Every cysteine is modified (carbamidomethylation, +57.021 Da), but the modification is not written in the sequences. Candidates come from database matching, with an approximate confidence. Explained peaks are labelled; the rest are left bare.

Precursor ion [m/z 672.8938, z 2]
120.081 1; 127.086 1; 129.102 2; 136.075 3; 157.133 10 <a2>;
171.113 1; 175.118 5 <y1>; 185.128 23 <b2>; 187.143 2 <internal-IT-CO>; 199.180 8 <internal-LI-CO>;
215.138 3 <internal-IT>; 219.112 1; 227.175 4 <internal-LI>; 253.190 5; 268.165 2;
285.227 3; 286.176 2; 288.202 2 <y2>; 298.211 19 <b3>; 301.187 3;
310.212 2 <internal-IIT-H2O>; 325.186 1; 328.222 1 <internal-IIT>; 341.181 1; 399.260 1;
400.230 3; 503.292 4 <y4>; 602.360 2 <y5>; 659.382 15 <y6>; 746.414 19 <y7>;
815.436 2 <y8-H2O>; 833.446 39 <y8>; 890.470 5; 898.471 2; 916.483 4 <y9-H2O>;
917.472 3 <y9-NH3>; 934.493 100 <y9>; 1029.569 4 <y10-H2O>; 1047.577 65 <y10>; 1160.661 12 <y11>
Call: ALIITSSGVNTIR
Confidence: 0.99
Chemical formula: C58H105N17O19
Theoretical neutral mass: 1343.7773 Da
Error: -3.1 ppm
Share of listed intensity explained: 90%
Bond coverage: 10 of 12
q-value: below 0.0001
Order not shown by the fragments: A1-L2, N10-T11

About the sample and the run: The biological material was derived from Schistosoma mansoni. The sample: material: esophageal fragment of adult worm; time: adult, 45 days after mouse infection. The proteins were cleaved with trypsin. Acquisition was done on Q Exactive HF.